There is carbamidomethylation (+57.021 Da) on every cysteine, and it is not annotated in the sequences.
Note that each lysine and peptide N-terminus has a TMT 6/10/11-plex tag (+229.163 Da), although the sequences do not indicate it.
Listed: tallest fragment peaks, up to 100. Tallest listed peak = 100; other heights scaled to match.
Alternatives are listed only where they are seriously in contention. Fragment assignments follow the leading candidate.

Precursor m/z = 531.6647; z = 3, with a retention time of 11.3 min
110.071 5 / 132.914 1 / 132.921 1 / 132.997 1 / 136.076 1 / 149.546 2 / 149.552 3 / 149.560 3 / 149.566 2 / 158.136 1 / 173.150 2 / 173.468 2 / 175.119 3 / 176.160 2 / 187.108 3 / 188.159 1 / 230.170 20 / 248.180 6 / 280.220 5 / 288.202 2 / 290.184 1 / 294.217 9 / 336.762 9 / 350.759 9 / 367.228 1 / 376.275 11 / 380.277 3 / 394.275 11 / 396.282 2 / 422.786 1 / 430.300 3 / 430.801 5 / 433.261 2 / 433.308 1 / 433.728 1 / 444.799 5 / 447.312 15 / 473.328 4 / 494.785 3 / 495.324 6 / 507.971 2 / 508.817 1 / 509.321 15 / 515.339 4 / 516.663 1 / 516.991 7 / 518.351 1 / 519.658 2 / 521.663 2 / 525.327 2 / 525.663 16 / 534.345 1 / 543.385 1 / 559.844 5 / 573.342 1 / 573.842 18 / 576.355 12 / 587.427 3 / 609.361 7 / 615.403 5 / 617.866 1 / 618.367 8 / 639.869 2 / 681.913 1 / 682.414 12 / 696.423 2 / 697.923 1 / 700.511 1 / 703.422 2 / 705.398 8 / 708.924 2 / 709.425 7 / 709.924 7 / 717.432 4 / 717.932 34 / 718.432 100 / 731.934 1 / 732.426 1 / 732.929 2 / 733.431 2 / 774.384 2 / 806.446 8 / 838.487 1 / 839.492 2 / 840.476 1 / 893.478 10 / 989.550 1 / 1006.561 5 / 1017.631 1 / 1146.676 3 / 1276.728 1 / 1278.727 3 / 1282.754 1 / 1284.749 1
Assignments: 376.275 (y(1) +K) | 447.312 (y(2) +A) | 576.355 (y(3) +E) | 705.398 (y(4) +E) | 806.446 (y(5) +T) | 893.478 (y(6) +S) | 1006.561 (y(7) +I) | 587.427 (b(1) +K) | 294.217 (b(1) 2+) | 700.511 (b(2) +I) | 350.759 (b(2) 2+) | 394.275 (b(3) 2+ +S) | 444.799 (b(4) 2+ +T) | 1017.631 (b(5) +E) | 509.321 (b(5) 2+) | 1146.676 (b(6) +E) | 573.842 (b(6) 2+) | 609.361 (b(7) 2+ +A) | 525.663 (prec-H2O 3+) | 230.170 (cleaved tag)
Peptide matches: {"KISTEEAK": 0.99}
Modified residues: only the fixed ones; Molecular formula: C62[13C]12H128N13[15N]3O21; Monoisotopic mass: 1591.9754 Da; Mass error: -1.9 ppm; Explained intensity: 37%; Cleavages seen: 7 of 7; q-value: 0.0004; Source protein: Vacuolar protein sorting-associated protein 21-like protein (CTHT_0070620, G0SHN0); Location: 163-170; Measured neutral mass: 1591.972 Da; Residues whose order the peaks leave open: none

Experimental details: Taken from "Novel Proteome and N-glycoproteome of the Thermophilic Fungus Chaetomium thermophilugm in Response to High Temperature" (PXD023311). The sample originates from Thermochaetoides thermophila. Experimental condition: strain: CGMCC 3.17990; material: mycelium; medium: CCM medium; time: 3 days growth; temperature: 30, 50 and 55 °C mixed in one TMT set; fraction: 2. The peptides come from proteins digested with trypsin. The mass spectrometer used was Q Exactive Plus, with HCD as the fragmentation method.